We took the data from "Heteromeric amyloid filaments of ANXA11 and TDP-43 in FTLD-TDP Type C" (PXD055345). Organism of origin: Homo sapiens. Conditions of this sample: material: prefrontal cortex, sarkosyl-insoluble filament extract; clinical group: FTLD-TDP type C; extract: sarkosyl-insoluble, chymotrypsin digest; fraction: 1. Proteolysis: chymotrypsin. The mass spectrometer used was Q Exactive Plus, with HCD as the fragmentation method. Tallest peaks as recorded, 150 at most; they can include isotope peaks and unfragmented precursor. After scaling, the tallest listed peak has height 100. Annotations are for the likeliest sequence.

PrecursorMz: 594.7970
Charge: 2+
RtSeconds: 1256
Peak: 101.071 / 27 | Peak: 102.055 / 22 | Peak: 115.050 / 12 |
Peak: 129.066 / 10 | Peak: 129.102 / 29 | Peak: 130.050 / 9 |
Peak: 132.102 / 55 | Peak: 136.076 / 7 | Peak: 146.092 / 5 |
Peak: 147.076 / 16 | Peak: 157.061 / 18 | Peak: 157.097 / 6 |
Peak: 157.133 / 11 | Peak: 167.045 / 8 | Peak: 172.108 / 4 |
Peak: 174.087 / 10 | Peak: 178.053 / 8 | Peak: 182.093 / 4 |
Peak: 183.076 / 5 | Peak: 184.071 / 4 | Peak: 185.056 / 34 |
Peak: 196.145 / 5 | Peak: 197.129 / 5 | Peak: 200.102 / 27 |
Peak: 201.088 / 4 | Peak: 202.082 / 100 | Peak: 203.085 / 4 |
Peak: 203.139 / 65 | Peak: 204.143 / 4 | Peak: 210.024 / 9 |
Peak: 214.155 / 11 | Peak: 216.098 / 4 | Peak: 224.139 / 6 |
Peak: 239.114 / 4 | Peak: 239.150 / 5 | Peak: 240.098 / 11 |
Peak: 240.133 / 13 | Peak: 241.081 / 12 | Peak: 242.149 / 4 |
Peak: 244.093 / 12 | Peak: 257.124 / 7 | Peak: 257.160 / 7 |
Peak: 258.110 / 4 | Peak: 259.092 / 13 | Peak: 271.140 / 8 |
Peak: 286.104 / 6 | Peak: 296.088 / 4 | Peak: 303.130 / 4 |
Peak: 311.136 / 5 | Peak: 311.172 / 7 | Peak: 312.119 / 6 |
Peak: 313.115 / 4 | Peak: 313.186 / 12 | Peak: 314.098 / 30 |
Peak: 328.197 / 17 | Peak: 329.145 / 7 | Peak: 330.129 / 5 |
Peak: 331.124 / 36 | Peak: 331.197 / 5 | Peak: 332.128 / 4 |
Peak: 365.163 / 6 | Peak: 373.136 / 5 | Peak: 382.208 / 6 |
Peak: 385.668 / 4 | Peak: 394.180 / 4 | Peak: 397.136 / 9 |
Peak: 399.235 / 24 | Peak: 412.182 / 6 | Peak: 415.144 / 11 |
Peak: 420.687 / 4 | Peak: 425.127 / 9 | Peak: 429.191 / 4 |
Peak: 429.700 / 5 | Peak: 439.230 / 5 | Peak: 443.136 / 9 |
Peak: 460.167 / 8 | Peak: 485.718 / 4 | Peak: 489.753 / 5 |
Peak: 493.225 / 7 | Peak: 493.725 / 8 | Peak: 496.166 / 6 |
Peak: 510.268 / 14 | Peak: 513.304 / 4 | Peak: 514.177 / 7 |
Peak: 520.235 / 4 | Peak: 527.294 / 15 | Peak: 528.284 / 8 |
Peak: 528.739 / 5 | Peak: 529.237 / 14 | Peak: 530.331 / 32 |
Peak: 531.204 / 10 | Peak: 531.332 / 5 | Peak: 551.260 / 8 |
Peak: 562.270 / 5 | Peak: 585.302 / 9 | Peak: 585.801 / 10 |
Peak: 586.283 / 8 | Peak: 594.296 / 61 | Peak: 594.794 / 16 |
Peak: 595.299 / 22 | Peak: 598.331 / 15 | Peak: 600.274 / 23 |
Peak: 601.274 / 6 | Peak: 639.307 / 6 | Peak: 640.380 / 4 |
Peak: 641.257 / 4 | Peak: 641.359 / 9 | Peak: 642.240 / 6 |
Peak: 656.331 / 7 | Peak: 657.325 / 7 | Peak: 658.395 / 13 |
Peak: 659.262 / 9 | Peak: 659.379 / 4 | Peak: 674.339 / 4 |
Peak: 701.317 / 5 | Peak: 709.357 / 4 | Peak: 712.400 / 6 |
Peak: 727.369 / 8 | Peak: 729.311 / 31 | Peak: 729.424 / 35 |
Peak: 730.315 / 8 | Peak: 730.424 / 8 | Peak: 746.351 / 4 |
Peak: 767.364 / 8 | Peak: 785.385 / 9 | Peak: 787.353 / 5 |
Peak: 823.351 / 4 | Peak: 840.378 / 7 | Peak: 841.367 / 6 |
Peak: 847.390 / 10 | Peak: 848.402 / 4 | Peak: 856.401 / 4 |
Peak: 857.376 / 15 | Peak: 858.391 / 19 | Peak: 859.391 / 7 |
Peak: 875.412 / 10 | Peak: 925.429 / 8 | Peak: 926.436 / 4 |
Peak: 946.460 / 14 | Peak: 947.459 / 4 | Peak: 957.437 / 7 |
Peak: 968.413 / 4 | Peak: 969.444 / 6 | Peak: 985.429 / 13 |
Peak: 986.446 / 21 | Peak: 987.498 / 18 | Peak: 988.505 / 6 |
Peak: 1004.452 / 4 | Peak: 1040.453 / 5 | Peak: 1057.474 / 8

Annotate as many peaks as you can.
mz,ion
132.10,y1 +L
203.14,y2 +A
331.20,y3 +Q
530.33,y5 +KA
729.42,y7 +AQ
202.08,b2 +SN
331.12,b3 +E
460.17,b4 +E
531.20,b5 +A
659.26,b6 +Q
787.35,b7 +K
394.18,b7++
858.39,b8 +A
429.70,b8++
986.45,b9 +Q
493.73,b9++
313.19,y3-H2O
513.30,y5-NH3
641.36,y6-NH3
712.40,y7-NH3
184.07,b2-H2O
185.06,b2-NH3
313.12,b3-H2O
314.10,b3-NH3
443.14,b4-NH3
514.18,b5-NH3
641.26,b6-H2O
642.24,b6-NH3
385.67,b7-NH3++
840.38,b8-H2O
841.37,b8-NH3
174.09,a2
303.13,a3
586.28,precursor-NH3++
594.79,precursor++
172.11,internal AQ-CO
183.08,internal EA-H2O
200.10,internal AQ
201.09,internal EA
216.10,internal NE-CO
241.08,internal EE-H2O
244.09,internal NE
257.16,internal QK
259.09,internal EE
271.14,internal AQA
311.14,internal EAQ-H2O
312.12,internal EEA-H2O
328.20,internal AQK
329.15,internal EAQ
330.13,internal EEA
373.14,internal NEE
399.24,internal AQKA
101.07,immonium Q
102.06,immonium E
203.09,b2 13C
204.14,y2 13C
332.13,b3 13C
531.33,y5 13C
595.30,precursor++ 13C
730.42,y7 13C
859.39,b8 13C

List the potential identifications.
SNEEAQKAQAL (prob. 0.99)

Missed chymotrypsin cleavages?
None present.

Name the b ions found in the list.
b2, b3, b4, b5, b6, b7, b8 and b9.

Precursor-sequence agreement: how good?
That is an error of +1.0 ppm, since the calculated m/z is 594.7964.